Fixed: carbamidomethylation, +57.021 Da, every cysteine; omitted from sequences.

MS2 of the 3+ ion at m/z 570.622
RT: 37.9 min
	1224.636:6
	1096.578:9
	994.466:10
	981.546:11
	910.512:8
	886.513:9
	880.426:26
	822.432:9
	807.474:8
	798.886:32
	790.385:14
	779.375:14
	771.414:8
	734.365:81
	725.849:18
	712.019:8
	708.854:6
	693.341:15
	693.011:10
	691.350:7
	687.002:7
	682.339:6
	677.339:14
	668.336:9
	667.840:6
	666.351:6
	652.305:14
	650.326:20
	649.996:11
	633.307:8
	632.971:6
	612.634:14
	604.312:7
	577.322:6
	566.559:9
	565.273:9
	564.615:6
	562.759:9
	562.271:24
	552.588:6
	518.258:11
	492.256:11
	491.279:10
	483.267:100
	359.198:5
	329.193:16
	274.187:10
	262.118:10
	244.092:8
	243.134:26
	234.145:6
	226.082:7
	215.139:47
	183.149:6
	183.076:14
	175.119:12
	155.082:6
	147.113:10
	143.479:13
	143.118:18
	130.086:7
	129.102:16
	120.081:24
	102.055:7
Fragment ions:
147.113: y1 +K
910.512: y7
981.546: y8 +A
491.279: y8^2+
1096.578: y9 +D
1224.636: y10 +Q
677.339: y11^2+ +E
734.365: y12^2+ +N
798.886: y13^2+ +E
243.134: b2 +LE
652.305: b11^2+
129.102: y1-H2O
130.086: y1-NH3
604.312: y10-NH3^2+
668.336: y11-H2O^2+
725.849: y12-NH3^2+
215.139: a2
564.615: prec-H2O^3+
102.055: immonium E
120.081: immonium F
Shortlist:
#1 LENEQDAYSRPLFK (0.99)
Molecular formula: C76H116N20O25
Monoisotopic mass: 1708.8420 Da
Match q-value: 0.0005
Species: Caenorhabditis elegans
Precursor neutral mass: 1708.844 Da

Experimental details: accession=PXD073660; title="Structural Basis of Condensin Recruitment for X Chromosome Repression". Source species: Caenorhabditis elegans. Sample details: treatment: BS3 cross-linking; dose: 0.5 mM BS3; extract: in-gel trypsin digest of cross-linked bands. Protease for the digest: trypsin. MS instrument: Orbitrap Ascend.